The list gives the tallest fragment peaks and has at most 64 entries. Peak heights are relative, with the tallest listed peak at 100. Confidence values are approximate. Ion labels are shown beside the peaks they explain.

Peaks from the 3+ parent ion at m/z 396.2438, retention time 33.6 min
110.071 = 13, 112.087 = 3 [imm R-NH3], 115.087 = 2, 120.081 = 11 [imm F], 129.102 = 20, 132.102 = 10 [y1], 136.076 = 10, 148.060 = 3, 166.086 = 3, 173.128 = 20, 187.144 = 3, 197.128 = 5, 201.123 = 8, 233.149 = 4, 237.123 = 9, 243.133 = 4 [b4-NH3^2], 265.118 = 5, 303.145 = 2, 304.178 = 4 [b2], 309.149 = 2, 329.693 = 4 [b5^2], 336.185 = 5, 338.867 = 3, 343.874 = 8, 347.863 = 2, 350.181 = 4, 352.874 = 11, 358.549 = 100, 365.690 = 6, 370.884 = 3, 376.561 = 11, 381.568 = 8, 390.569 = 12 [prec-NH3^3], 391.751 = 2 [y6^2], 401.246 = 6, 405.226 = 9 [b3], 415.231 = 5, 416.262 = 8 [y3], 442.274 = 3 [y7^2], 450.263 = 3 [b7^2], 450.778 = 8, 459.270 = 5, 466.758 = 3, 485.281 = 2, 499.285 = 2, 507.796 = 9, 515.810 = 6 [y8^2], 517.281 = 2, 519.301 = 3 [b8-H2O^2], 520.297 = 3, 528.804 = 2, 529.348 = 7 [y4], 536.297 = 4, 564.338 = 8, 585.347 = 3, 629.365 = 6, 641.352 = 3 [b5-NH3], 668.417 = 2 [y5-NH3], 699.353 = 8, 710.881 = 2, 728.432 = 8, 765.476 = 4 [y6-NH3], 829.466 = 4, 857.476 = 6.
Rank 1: RFTPRIQRL (confidence 99%)
PTMs: none | Chemical formula: C53H91N19O12 | Mass error: +0.1 ppm | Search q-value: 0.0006 | Neutral mass: 1185.710 Da | Stretches of unproven order: P4-R5

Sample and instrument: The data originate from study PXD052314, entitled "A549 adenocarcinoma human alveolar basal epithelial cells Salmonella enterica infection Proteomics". The study covers Escherichia coli and Homo sapiens. Sample conditions: strain: A549; material: cells. The peptides went into the measurement without being digested by a protease. Spectra from Orbitrap Exploris 480, fragmentation method HCD.